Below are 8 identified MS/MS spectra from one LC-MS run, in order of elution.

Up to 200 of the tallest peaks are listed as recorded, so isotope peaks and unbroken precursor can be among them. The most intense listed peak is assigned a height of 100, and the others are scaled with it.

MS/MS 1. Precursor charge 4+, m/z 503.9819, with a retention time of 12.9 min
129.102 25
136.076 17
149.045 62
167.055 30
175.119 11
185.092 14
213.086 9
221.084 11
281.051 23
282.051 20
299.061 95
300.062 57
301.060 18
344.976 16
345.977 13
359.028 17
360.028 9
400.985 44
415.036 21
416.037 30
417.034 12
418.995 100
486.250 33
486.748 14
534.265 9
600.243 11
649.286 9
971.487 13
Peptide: DPGQDTYQHPPKDSSGQR
P(correct): 90%
Modified residues: none | Precursor error: +0.0 ppm | Share of listed intensity explained: 17% | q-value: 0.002 | Protein match: Aconitate hydratase, mitochondrial (Aco2, Q99KI0) | Location: 538-555 | Taxon: Mus musculus | Cleavage: one end was not made by the enzyme
Labelled peaks: 136.076 imm(Y), 175.119 y1, 185.092 a2, 213.086 b2, 486.250 y9^2, 486.748 y9^2 M+1, 534.265 y5, 649.286 y6, 971.487 y9

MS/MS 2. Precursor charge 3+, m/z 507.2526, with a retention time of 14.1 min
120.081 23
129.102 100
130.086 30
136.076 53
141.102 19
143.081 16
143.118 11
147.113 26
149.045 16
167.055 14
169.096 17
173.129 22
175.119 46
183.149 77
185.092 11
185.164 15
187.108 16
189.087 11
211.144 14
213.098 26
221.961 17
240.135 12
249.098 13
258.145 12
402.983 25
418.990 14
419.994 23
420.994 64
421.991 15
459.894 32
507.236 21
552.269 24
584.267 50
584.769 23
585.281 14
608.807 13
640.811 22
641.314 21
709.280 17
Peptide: AAPLGTTAKEEM[Oxidation]ER
P(correct): 85%
Modified residues: oxidation on M12 | Precursor error: +0.8 ppm | Share of listed intensity explained: 28% | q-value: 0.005 | Protein match: Succinate dehydrogenase cytochrome b560 subunit, mitochondrial (Sdhc, Q9CZB0) | Location: 27-40 | Taxon: Mus musculus | Cleavage: one end was not made by the enzyme
Labelled peaks: 143.081 b2, 175.119 y1, 240.135 b3, 459.894 y12^3, 552.269 y10-CH4SO^2, 584.267 y10^2, 584.769 y10^2 M+1, 608.807 b12^2, 640.811 y11^2, 641.314 y11^2 M+1, 709.280 y5

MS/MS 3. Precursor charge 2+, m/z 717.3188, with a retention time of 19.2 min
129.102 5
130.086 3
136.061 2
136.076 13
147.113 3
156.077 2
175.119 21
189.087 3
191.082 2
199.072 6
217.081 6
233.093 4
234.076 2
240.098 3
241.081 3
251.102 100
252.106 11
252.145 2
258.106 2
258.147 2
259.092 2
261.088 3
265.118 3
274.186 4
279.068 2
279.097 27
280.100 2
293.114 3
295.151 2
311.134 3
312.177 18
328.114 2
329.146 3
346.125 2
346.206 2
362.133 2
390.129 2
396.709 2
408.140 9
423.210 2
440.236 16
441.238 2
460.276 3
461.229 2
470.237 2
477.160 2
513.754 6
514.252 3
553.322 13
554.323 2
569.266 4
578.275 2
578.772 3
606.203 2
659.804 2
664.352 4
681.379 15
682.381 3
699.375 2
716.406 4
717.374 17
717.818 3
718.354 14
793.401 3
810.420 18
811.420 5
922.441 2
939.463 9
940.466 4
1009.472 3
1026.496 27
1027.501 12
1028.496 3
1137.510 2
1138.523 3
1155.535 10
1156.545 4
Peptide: DYESEEQLQHR
P(correct): 99%
Modified residues: none | Precursor error: +0.8 ppm | Share of listed intensity explained: 82% | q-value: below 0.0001 | Protein match: Ubiquinone biosynthesis protein COQ9, mitochondrial (Coq9, Q8K1Z0) | Location: 87-97 | Taxon: Mus musculus | Cleavage: one end was not made by the enzyme
Labelled peaks: 136.076 imm(Y), 175.119 y1, 189.087 internal ES-CO, 199.072 internal ES-H2O, 217.081 internal ES, 241.081 internal EE-H2O, 251.102 a2, 252.106 a2 M+1, 259.092 internal EE, 261.088 b2-H2O, 265.118 internal YE-CO, 279.097 b2, 280.100 b2 M+1, 293.114 internal YE, 295.151 y2-NH3, 312.177 y2, 328.114 internal ESE-H2O, 346.125 internal ESE, 390.129 b3-H2O, 396.709 y6-H2O^2, 408.140 b3, 423.210 y3-NH3, 440.236 y3, 441.238 y3 M+1, 461.229 y7-H2O^2, 470.237 y7^2, 477.160 b4-H2O, 513.754 y8^2, 514.252 y8^2 M+1, 553.322 y4, 554.323 y4 M+1, 569.266 y9-H2O^2, 578.275 y9^2, 578.772 y9^2 M+1, 606.203 b5-H2O, 659.804 y10^2, 664.352 y5-NH3, 681.379 y5, 682.381 y5 M+1, 793.401 y6-NH3, 810.420 y6, 811.420 y6 M+1, 922.441 y7-NH3, 939.463 y7, 940.466 y7 M+1, 1009.472 y8-NH3, 1026.496 y8, 1027.501 y8 M+1, 1028.496 y8 M+2, 1155.535 y9, 1156.545 y9 M+1

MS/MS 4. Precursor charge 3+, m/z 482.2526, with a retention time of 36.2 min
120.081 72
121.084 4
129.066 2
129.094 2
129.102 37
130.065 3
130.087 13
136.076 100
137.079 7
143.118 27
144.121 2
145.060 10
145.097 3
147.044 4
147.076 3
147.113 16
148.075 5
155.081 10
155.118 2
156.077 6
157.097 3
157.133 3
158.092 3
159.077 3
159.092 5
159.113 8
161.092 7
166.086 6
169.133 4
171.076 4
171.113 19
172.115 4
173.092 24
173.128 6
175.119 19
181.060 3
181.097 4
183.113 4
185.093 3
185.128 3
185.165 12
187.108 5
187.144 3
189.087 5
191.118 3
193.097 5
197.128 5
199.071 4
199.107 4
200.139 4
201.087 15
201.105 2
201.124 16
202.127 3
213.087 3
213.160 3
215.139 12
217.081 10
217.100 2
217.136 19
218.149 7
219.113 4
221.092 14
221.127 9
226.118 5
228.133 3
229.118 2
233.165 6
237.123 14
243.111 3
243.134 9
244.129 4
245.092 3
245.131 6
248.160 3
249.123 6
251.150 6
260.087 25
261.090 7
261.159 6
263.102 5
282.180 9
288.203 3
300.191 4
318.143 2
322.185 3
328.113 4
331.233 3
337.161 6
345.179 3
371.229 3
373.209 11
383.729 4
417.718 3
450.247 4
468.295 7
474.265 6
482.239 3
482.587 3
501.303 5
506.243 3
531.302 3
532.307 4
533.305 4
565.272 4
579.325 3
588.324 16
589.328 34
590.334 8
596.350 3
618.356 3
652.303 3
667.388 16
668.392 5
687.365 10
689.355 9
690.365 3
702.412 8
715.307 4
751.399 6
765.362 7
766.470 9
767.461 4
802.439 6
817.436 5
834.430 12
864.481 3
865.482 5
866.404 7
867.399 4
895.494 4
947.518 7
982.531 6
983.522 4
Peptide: YGLESEVAQHLAK
P(correct): 99%
Modified residues: none | Precursor error: +0.1 ppm | Share of listed intensity explained: 27% | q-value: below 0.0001 | Protein match: Glycerol-3-phosphate dehydrogenase, mitochondrial (Gpd2, Q64521) | Location: 487-499 | Taxon: Mus musculus | Cleavage: one end was not made by the enzyme
Labelled peaks: 129.102 y1-H2O, 130.087 y1-NH3, 136.076 imm(Y), 137.079 imm(Y) M+1, 147.113 y1, 193.097 a2, 200.139 y2-H2O, 201.124 y2-NH3, 202.127 y2-NH3 M+1, 218.149 y2, 221.092 b2, 322.185 internal HLA, 331.233 y3, 337.161 internal AQH, 383.729 y7^2, 450.247 internal AQHL, 468.295 y4, 579.325 y5-NH3, 596.350 y5, 667.388 y6, 668.392 y6 M+1, 895.494 y8, 982.531 y9

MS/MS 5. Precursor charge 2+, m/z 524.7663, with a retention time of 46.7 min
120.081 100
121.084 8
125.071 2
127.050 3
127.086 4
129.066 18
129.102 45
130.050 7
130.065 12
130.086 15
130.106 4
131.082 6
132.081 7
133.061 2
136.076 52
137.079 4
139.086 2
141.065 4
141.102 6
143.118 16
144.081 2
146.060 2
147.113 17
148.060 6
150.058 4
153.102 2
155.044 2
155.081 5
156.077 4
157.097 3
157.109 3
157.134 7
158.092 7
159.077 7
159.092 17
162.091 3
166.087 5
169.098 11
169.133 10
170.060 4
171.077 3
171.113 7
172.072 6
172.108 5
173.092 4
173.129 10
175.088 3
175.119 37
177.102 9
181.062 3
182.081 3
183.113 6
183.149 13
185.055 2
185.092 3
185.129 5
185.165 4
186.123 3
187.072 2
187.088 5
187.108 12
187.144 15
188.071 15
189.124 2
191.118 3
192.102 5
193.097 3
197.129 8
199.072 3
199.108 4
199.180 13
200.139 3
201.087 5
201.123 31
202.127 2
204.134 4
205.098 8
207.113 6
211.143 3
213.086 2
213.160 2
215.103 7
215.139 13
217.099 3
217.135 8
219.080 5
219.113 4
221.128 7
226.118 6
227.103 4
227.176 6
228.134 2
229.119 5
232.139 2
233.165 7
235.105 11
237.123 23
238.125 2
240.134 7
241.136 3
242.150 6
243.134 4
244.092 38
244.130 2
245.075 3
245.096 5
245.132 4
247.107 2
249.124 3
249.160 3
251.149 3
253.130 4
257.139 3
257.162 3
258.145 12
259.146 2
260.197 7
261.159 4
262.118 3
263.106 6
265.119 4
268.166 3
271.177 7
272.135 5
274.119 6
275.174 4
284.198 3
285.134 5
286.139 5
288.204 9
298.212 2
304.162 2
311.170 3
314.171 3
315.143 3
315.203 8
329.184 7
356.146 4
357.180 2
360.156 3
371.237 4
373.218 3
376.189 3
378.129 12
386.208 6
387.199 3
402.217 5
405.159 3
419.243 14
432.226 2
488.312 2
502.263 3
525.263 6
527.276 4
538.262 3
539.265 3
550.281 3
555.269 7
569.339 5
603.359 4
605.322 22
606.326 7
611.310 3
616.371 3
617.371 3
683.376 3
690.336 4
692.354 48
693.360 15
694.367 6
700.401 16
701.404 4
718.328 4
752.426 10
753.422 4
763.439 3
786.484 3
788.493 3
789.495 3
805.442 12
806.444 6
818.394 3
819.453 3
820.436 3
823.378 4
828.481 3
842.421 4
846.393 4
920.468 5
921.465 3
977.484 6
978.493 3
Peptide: AGDLSWMLR
P(correct): 99%
Modified residues: none | Precursor error: +0.9 ppm | Share of listed intensity explained: 23% | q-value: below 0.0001 | Protein match: Beta-1,3-galactosyl-O-glycosyl-glycoprotein beta-1,6-N-acetylglucosaminyltransferase (Gcnt1, Q09324) | Location: 385-393 | Taxon: Mus musculus | Cleavage: one end was not made by the enzyme
Labelled peaks: 129.066 b2, 157.109 y1-H2O, 158.092 y1-NH3, 159.092 imm(W), 175.119 y1, 244.092 b3, 245.096 b3 M+1, 271.177 y2-NH3, 286.139 internal GDL, 288.204 y2, 329.184 a4, 357.180 b4, 402.217 y3-NH3, 405.159 internal SWM, 419.243 y3, 605.322 y4, 606.326 y4 M+1, 692.354 y5, 693.360 y5 M+1, 694.367 y5 M+2, 805.442 y6, 806.444 y6 M+1, 920.468 y7, 921.465 y7 M+1, 977.484 y8, 978.493 y8 M+1

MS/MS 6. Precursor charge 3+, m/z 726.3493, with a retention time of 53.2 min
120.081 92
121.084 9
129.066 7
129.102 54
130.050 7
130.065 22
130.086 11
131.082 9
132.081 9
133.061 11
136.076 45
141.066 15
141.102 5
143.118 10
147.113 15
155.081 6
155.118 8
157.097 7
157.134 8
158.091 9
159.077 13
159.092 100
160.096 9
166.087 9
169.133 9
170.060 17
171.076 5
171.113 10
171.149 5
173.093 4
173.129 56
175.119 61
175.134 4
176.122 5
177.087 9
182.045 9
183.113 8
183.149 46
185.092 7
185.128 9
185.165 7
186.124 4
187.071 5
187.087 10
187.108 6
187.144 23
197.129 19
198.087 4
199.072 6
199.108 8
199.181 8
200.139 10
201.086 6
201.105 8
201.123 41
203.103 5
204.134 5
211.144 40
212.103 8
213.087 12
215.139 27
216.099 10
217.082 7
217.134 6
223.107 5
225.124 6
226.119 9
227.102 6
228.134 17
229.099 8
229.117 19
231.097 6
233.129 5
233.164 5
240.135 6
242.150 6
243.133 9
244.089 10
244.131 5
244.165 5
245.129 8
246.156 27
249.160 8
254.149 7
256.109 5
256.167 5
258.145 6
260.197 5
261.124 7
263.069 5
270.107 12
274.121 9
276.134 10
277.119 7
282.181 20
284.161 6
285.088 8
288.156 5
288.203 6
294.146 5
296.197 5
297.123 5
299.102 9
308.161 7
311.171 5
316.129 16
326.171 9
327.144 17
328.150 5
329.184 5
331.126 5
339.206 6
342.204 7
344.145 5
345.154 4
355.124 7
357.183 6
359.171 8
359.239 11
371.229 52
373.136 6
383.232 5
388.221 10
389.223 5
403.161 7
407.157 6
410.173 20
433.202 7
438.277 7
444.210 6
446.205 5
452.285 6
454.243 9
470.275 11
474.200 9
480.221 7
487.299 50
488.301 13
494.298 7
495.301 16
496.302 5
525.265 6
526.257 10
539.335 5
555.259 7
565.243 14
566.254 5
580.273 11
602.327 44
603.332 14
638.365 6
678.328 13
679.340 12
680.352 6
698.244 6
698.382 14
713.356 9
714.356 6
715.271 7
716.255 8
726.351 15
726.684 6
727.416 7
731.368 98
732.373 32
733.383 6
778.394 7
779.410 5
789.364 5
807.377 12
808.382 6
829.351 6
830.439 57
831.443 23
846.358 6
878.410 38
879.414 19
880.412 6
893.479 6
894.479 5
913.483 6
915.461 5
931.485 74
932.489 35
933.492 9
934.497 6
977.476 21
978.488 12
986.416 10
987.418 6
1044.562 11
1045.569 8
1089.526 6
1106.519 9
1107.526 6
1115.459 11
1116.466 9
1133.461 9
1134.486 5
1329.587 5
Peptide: WN[Deamidated]TDNTLGTEITVEDQLAR
P(correct): 95%
Modified residues: deamidation on N2 | Precursor error: -1.1 ppm | Share of listed intensity explained: 34% | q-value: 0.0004 | Protein match: Non-selective voltage-gated ion channel VDAC1 (Vdac1, Q60932) | Location: 88-106 | Taxon: Mus musculus
Labelled peaks: 158.091 y1-NH3, 159.092 imm(W), 160.096 imm(W) M+1, 175.119 y1, 176.122 y1 M+1, 246.156 y2, 274.121 a2, 285.088 b2-NH3, 311.171 internal NTL-H2O, 329.184 internal NTL, 331.126 internal TDN, 344.145 internal VED, 355.124 internal EDQ-H2O, 357.183 y6-H2O^2, 359.239 y3, 373.136 internal EDQ, 403.161 b3, 444.210 internal DNTL, 470.275 y4-NH3, 487.299 y4, 488.301 y4 M+1, 602.327 y5, 603.332 y5 M+1, 713.356 y6-H2O, 714.356 y6-H2O M+1, 715.271 b6-H2O, 716.255 b6-NH3, 726.351 p^3, 726.684 p^3 M+1, 731.368 y6, 732.373 y6 M+1, 733.383 y6 M+2, 830.439 y7, 831.443 y7 M+1, 846.358 b7, 931.485 y8, 932.489 y8 M+1, 933.492 y8 M+2, 934.497 y8 M+3, 986.416 b9-H2O, 987.418 b9-H2O M+1, 1044.562 y9, 1045.569 y9 M+1, 1115.459 b10-H2O, 1116.466 b10-H2O M+1, 1329.587 b12-H2O

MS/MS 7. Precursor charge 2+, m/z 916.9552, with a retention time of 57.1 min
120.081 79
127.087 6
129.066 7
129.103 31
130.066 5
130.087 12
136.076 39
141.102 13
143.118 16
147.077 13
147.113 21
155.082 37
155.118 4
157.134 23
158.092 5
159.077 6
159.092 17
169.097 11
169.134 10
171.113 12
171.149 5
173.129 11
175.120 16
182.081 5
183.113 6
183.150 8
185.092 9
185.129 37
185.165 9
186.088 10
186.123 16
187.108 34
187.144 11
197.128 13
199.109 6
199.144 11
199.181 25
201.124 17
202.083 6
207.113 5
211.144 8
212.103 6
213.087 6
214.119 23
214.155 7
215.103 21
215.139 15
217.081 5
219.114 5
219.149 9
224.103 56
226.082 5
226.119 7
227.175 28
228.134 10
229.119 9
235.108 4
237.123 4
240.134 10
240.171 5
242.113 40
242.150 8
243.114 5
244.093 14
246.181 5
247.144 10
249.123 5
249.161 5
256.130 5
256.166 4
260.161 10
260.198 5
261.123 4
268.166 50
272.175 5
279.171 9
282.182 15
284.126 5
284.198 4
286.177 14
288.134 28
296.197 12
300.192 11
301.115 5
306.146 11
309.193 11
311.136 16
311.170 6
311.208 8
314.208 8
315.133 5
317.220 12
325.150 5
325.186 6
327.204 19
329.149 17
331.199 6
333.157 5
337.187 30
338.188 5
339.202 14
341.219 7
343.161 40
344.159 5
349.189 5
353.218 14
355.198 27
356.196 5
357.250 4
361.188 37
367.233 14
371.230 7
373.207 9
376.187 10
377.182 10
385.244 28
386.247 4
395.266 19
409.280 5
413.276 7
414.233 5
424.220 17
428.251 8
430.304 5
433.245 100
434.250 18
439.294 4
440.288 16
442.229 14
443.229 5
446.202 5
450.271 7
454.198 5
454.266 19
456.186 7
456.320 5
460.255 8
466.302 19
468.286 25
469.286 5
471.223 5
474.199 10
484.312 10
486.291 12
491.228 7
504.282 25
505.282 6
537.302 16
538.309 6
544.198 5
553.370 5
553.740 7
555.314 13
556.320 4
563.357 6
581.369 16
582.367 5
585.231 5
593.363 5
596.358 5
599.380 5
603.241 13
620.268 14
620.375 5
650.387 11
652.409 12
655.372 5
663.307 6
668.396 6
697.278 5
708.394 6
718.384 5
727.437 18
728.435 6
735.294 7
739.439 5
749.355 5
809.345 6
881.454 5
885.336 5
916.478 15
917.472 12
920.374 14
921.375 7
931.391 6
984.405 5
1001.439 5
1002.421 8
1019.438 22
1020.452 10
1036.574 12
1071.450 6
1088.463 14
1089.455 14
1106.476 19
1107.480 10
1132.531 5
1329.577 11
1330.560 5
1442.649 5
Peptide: ASFANEDGQVSPGSLLLAG
P(correct): 99%
Modified residues: none | Precursor error: +0.3 ppm | Share of listed intensity explained: 15% | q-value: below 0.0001 | Protein match: Electrogenic aspartate/glutamate antiporter SLC25A13, mitochondrial (Slc25a13, Q9QXX4) | Location: 510-528 | Taxon: Mus musculus | Cleavage: one end was not made by the enzyme
Labelled peaks: 120.081 imm(F), 129.066 y2-H2O, 147.077 y2, 159.077 b2, 242.150 y3-H2O, 260.161 y3, 288.134 b3-H2O, 306.146 b3, 349.189 a4, 377.182 b4, 474.199 b5-NH3, 491.228 b5, 603.241 b6-NH3, 620.268 b6, 727.437 y8, 728.435 y8 M+1, 735.294 b7, 920.374 b9, 921.375 b9 M+1, 1001.439 b10-H2O, 1002.421 b10-NH3, 1019.438 b10, 1088.463 b11-H2O, 1106.476 b11, 1107.480 b11 M+1, 1329.577 b14-H2O, 1330.560 b14-NH3, 1442.649 b15-H2O

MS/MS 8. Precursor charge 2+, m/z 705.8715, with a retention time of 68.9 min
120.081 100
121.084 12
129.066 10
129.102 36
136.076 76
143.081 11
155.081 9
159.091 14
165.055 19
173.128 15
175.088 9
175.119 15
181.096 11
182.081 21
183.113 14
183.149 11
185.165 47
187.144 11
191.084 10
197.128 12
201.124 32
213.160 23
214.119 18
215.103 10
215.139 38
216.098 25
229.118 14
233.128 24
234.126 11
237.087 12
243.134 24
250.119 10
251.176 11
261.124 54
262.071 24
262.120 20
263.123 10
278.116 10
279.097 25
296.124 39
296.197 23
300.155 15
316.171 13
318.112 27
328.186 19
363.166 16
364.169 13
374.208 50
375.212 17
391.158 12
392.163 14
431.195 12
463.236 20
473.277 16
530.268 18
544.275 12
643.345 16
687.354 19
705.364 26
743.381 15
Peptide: VLDAMLPYLVNY
P(correct): 99%
Modified residues: none | Precursor error: +1.4 ppm | Share of listed intensity explained: 34% | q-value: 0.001 | Protein match: Cysteine desulfurase (Nfs1, Q9Z1J3) | Location: 75-86 | Taxon: Mus musculus | Cleavage: one end was not made by the enzyme
Labelled peaks: 136.076 imm(Y), 182.081 y1, 185.165 a2, 213.160 b2, 279.097 y2-NH3, 296.124 y2, 300.155 internal LDA, 316.171 internal AML, 318.112 internal DAM, 328.186 b3, 374.208 internal LPY, 375.212 internal LPY M+1, 431.195 internal LDAM, 473.277 internal PYLV, 530.268 b5, 643.345 b6

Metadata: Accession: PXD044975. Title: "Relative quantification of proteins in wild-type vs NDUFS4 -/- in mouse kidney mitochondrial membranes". Derived from Mus musculus. The study examines how loss of complex I subunit NDUFS4, in a mouse model of Leigh syndrome, affects complex I structure, assembly and function. This dataset gives label-free relative quantification of proteins in kidney mitochondrial membranes from wild-type and ndufs4 knockout littermates, with repeated injections of one sample per genotype. Kidney mitochondrial membranes (20 µg) digested with trypsin in 0.5% deoxycholate for 48 h; deoxycholate removed by ethyl acetate extraction; nano C18 reverse-phase LC, 84 min gradient; Q Exactive Plus, HCD top-10 DDA, label-free. Conditions of this sample: material: kidney mitochondrial membranes; genotype: wild type; health: healthy; time: age 4-5 weeks. Cleaved with trypsin. Ion dissociation was performed by HCD.